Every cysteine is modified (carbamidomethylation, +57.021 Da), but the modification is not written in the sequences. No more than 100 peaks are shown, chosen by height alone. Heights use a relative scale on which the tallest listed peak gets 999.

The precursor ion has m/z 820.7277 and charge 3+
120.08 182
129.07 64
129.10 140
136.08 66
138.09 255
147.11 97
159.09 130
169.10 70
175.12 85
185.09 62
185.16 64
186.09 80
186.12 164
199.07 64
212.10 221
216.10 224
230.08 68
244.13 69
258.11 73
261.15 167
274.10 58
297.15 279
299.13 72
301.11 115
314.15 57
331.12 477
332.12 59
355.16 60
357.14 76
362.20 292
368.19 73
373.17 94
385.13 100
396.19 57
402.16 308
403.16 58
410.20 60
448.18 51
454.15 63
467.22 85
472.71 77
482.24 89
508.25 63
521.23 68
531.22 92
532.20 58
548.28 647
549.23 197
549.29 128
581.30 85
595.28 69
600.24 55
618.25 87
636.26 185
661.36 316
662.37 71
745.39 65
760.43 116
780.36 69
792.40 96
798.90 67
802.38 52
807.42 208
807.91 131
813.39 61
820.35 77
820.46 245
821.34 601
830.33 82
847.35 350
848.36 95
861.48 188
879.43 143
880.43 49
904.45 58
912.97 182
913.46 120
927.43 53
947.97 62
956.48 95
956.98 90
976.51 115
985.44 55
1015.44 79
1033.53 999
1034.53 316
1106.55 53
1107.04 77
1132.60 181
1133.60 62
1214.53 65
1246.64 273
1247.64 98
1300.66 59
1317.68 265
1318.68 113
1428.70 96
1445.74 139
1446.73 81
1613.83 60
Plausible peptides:
#1 TNDAFSPNPAQANVGDTVIWTNK - 0.99
Elemental formula: C107H162N30O37
Theoretical neutral mass: 2459.1717 Da
Share of listed intensity explained: 78%
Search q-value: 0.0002
Source protein: Putative Copper binding protein, plastocyanin/azurin family (NVIE_014370, A0A060HJH3)
Position in protein: 43-65
Measured neutral mass: 2459.161 Da
Stretches of unproven order: T1-N2, P7-N8, P9-A10
Marked peaks:
y9 1033.53
y4 548.28
b3 331.12
b8 847.35
y5 661.36
y9 iso1 1034.53
b4 402.16
y3 362.20
int PAQ 297.15
y11 1246.64
y12 1317.68
b2 216.10
int PN 212.10
y15^2 807.42
b5 549.23
y7 861.48
b6 636.26
immonium F 120.08
y17^2 912.97
y10 1132.60
y2 261.15
y1-H2O 129.10
y13 1445.74
y15^2 iso1 807.91
immonium W 159.09
y4 iso1 549.29
y17^2 iso1 913.46
y6 760.43
int NDA 301.11
y8 976.51
y12 iso1 1318.68
b4-NH3 385.13
y11 iso1 1247.64
y1 147.11
y13-NH3 1428.70
b8 iso1 848.36
y18^2 956.48
int VGDT 373.17
b5-H2O 531.22
y18^2 iso1 956.98
int PAQAN 482.24
b6-H2O 618.25
int PAQANV 581.30
b8-NH3 830.33
y13 iso1 1446.73
int AN 186.09
b10 1015.44
int PAQA 368.19
int SPN 299.13
y5 iso1 662.37
int PA 169.10
y2-NH3 244.13
int ND 230.08
a5 521.23
y15-NH3^2 798.90
b12 1214.53
b2-NH3 199.07
int PNPAQ 508.25
int SP 185.09
y10 iso1 1133.60
y18-NH3^2 947.97
y15 1613.83
b3 iso1 332.12
y12-NH3 1300.66
y17-NH3^2 904.45
b4 iso1 403.16
int GDT 274.10
b5-NH3 532.20
int SPNP 396.19
int QAN 314.15
int NDAF 448.18

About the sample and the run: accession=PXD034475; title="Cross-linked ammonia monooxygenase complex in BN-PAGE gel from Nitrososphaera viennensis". The sample was sourced from Nitrososphaera viennensis EN76. Sample details: strain: EN76; material: membrane protein complex (ammonia monooxygenase band); treatment: DSSO cross-linking; medium: freshwater medium with ammonium chloride and pyruvate, continuous culture; extract: DDM membrane extract, BN-PAGE band 7. Proteolysis was carried out with trypsin. Instrument: Q Exactive HF (fragmentation by HCD).